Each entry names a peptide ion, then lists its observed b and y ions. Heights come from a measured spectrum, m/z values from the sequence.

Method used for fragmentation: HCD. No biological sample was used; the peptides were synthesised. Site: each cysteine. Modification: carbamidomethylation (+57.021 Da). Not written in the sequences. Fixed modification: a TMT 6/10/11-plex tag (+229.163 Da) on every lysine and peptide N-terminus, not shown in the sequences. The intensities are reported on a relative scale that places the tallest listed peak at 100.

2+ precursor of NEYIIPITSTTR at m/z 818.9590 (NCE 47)
175.12 38 y1
276.17 11 y2
344.21 42 b1
377.21 4 y3
464.25 10 y4
473.26 100 b2
565.29 6 y5
636.32 91 b3
749.40 45 b4
775.43 12 y7
862.49 13 b5
888.51 5 y8
1001.60 3 y9
1164.66 3 y10

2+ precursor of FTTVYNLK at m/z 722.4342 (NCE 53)
376.28 42 y1
377.24 100 b1
478.29 69 b2
489.36 14 y2
534.32 2 y7²⁺
579.33 55 b3
603.40 7 y3
678.40 14 b4
766.47 3 y4
841.47 4 b5
955.51 1 b6

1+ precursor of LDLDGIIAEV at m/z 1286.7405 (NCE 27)
343.25 8 b1
458.28 31 b2
571.37 14 b3
686.39 95 b4
743.41 23 b5
856.50 99 b6
969.58 100 b7
1040.62 62 b8
1169.66 71 b9

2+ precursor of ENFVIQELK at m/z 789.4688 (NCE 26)
359.21 51 b1
376.28 69 y1
473.26 34 b2
489.36 68 y2
618.40 42 y3
620.32 56 b3
719.39 100 b4
746.46 75 y4
832.48 77 b5
859.55 92 y5
958.61 50 y6
960.54 35 b6
1089.58 62 b7
1105.68 20 y7
1202.66 37 b8
1219.72 40 y8

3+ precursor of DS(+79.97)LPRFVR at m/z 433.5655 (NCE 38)
175.12 100 y1
211.13 2 y3²⁺
274.19 17 y2
289.18 4 y4²⁺
337.71 51 y5²⁺
345.20 76 b1
394.25 33 y6²⁺
421.26 75 y3
439.72 3 b5²⁺
512.20 3 b2
674.41 2 y5

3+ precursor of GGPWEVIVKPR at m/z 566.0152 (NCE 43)
175.12 31 y1
272.17 54 y2
287.19 17 b1
315.22 5 y3²⁺
344.21 89 b2
364.75 9 y4²⁺
421.29 13 y5²⁺
441.27 14 b3
470.83 30 y6²⁺
535.35 4 y7²⁺
627.35 58 b4
629.43 17 y3
676.92 9 y9²⁺
705.43 8 y10²⁺
712.94 8 b9²⁺
728.50 34 y4
756.39 100 b5
761.46 7 b10²⁺
841.58 35 y5
855.46 30 b6
940.65 23 y6
968.54 11 b7
1067.61 5 b8
1069.69 17 y7
1255.77 8 y8

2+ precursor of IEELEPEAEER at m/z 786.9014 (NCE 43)
175.12 100 y1
304.16 80 y2
343.25 40 b1
433.20 8 y3
472.30 60 b2
504.24 45 y4
601.34 96 b3
714.42 50 b4
730.34 80 y6
843.47 63 b5
859.38 4 y7
940.52 3 b6
972.46 13 y8
1069.56 9 b7
1101.51 8 y9
1140.60 3 b8
1230.55 10 y10
1398.68 5 b10

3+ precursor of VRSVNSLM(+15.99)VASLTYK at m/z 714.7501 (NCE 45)
243.17 9 b2²⁺
286.69 6 b3²⁺
329.24 13 b1
336.22 2 b4²⁺
376.28 100 y1
393.25 20 b5²⁺
436.76 76 b6²⁺
493.30 79 b7²⁺
539.34 69 y2
566.82 45 b8²⁺
572.37 4 b3
616.36 7 b9²⁺
640.39 64 y3
651.87 2 b10²⁺
671.44 6 b4
695.39 2 b11²⁺
753.47 16 y4
785.48 14 b5
840.50 27 y5
872.52 36 b6
911.54 21 y6
985.60 26 b7
1010.61 5 y7
1132.63 6 b8

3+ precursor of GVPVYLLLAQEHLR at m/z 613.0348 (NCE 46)
175.12 25 y1
287.19 20 b1
288.20 9 y2
386.26 100 b2
425.26 17 y3
483.31 14 b3
554.30 7 y4
582.38 97 b4
682.36 10 y5
745.44 67 b5
753.40 30 y6
858.53 16 b6
866.48 23 y7
971.61 2 b7
979.57 11 y8
1092.65 3 y9
1255.72 1 y10

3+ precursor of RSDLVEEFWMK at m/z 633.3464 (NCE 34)
294.67 48 b3²⁺
347.20 5 y3²⁺
351.21 10 b4²⁺
376.28 63 y1
400.75 18 b5²⁺
420.74 1 y4²⁺
465.27 39 b6²⁺
507.32 100 y2
529.79 97 b7²⁺
588.33 6 b3
603.32 76 b8²⁺
693.40 61 y3
696.36 26 b9²⁺
701.41 4 b4
761.88 5 b10²⁺
800.48 6 b5
840.46 19 y4
929.53 6 b6
969.51 8 y5
1058.57 16 b7
1098.55 5 y6
1205.64 11 b8
1310.70 2 y8

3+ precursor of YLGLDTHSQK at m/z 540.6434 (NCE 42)
364.72 12 y4²⁺
376.28 46 y1
393.23 33 b1
415.24 6 y5²⁺
504.33 33 y2
506.32 21 b2
515.28 4 b7²⁺
557.81 2 y8²⁺
558.80 3 b8²⁺
563.34 39 b3
591.37 100 y3
622.83 2 b9²⁺
676.42 17 b4
728.43 7 y4
791.45 78 b5
829.47 2 y5
892.50 19 b6
944.50 2 y6

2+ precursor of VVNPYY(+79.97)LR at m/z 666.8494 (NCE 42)
175.12 64 y1
288.20 10 y2
329.24 68 b1
396.18 1 y5²⁺
428.31 37 b2
531.23 7 y3
542.35 100 b3
639.40 5 b4
694.30 3 y4
791.35 34 y5
802.47 15 b5
905.39 15 y6
1004.46 19 y7
1045.50 4 b6